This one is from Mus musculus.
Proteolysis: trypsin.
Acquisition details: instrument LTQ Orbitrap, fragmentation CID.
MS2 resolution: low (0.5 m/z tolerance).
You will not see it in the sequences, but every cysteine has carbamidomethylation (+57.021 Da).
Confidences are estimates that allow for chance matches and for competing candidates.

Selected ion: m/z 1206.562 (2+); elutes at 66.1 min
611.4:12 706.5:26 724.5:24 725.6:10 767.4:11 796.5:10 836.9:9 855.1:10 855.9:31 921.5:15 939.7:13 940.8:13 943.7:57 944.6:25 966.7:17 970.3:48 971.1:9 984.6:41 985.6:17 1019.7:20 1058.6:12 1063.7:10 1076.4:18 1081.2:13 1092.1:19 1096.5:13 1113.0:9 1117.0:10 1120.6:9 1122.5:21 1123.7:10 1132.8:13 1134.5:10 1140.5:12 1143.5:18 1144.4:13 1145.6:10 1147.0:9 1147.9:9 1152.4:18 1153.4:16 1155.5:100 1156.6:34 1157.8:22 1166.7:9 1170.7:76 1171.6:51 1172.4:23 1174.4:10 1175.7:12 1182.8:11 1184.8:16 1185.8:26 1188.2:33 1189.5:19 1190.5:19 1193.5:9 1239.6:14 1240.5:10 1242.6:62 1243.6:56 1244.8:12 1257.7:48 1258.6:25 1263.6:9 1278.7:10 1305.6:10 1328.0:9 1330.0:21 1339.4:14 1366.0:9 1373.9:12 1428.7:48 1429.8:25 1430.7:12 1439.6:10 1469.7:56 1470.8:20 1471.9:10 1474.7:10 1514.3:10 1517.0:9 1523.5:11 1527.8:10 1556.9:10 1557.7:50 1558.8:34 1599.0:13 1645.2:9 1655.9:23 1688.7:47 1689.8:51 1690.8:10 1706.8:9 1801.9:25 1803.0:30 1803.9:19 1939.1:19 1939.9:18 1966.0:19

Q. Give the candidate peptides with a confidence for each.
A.
  TSVSVHLMEWSPDGEYFATAGK 99%

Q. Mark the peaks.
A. [(611.4, "b6"), (706.5, "b7-H2O"), (724.5, "b7"), (725.6, "b7 iso1"), (943.7, "y9"), (944.6, "y9 iso1"), (970.3, "y17^2+"), (984.6, "b9"), (985.6, "b9 iso1"), (1019.7, "y18^2+"), (1058.6, "y10"), (1155.5, "y11"), (1156.6, "y11 iso1"), (1170.7, "b10"), (1171.6, "b10 iso1"), (1239.6, "b11-H2O"), (1240.5, "b11-H2O iso1"), (1242.6, "y12"), (1243.6, "y12 iso1"), (1257.7, "b11"), (1258.6, "b11 iso1"), (1428.7, "y13"), (1429.8, "y13 iso1"), (1469.7, "b13"), (1470.8, "b13 iso1"), (1557.7, "y14"), (1558.8, "y14 iso1"), (1655.9, "b15"), (1688.7, "y15"), (1689.8, "y15 iso1"), (1801.9, "y16"), (1803.0, "y16 iso1"), (1966.0, "b17")]

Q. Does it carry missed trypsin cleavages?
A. No, none.

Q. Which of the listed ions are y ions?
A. y9, y10, y11, y12, y13, y14, y15, y16, y17 and y18.

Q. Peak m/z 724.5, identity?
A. m/z 724.5 is assigned as b7, that is, the first 7 residues (TSVSVHL), charge 1+.